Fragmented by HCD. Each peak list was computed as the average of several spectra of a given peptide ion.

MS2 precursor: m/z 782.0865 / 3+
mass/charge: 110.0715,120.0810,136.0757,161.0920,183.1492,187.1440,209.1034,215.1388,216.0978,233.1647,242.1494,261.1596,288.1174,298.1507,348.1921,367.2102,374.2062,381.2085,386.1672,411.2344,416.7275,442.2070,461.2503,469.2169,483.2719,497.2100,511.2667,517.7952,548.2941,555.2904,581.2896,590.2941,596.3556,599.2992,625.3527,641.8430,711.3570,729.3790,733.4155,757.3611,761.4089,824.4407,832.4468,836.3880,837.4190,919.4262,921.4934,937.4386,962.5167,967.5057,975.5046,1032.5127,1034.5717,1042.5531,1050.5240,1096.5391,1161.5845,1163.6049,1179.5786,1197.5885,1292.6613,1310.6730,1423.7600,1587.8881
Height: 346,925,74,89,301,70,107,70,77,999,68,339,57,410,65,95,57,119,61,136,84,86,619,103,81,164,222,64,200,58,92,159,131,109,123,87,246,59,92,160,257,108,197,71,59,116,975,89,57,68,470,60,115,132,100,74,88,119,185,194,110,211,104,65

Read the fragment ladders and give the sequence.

Precursor record: m/z 782.0865 | charge 3+ | neutral mass 2343.238 Da.

Stepping through the y ions from the C-terminus, beginning from water plus a proton (19.018):
y2 161.0920: +142.0742 = possibly A + A
y3 298.1507: +137.0587 = H
y4 411.2344: +113.0837 = L/I
y5 548.2941: +137.0597 = H
y6 711.3570: +163.0629 = Y
y7 824.4407: +113.0837 = L/I
y8 921.4934: +97.0527 = P
y9 1034.5717: +113.0783 = L/I
y ion 1587.8881: +553.3164 = a stretch of undetermined residues
The whole peptide (MH+) lies 756.36 above the last y ion, matching a stretch of undetermined residues

b ions read from the N-terminal end; the starting point is a proton (1.007):
b2 261.1596: +260.1523 = a gap that may be F + L/I (this step gives no order)
b3 348.1921: +87.0325 = S
b ion 757.3611: +409.1690 = a stretch of undetermined residues
b ion 967.5057: +210.1446 = a gap that may be L/I + P (this step gives no order)
b ion 1096.5391: +129.0334 = E
b ion 1197.5885: +101.0494 = T
b ion 1310.6730: +113.0845 = L/I
b ion 1423.7600: +113.0870 = L/I

So far the sequence reads (260.1523 Da)S(409.1690 Da)(210.1446 Da)ETLLPLYHLH(142.0742 Da), with masses in place of the unread parts. Read L as L or I.

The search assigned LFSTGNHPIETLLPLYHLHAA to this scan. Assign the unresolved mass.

260.1523 Da is LF, whose residues add up to 260.152.
409.1690 Da is TGNH, whose residues add up to 409.171.
210.1446 Da is PI, whose residues add up to 210.137.
142.0742 Da is AA, whose residues add up to 142.074.
Whole peptide: calculated 2343.238 Da, measured 2343.238.

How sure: 99%
Fragment annotation: 110.07 = immonium H, 120.08 = immonium F, 136.08 = immonium Y, 161.09 = y2, 187.14 = TL-CO internal, 209.10 = HA internal, 215.14 = TL internal, 233.16 = a2, 261.16 = b2, 298.15 = y3, 348.19 = b3, 374.21 = PLY internal, 411.23 = y4, 461.25 = y8^2, 511.27 = PLYH internal, 517.80 = y9^2, 548.29 = y5, 590.29 = b11-H2O^2, 599.30 = b11^2, 711.36 = y6, 757.36 = b7, 761.41 = PLYHLH internal, 824.44 = y7, 921.49 = y8, 967.51 = b9, 1034.57 = y9, 1042.55 = y19^2, 1096.54 = b10, 1179.58 = b11-H2O, 1197.59 = b11, 1292.66 = b12-H2O, 1310.67 = b12, 1423.76 = b13, 1587.89 = y14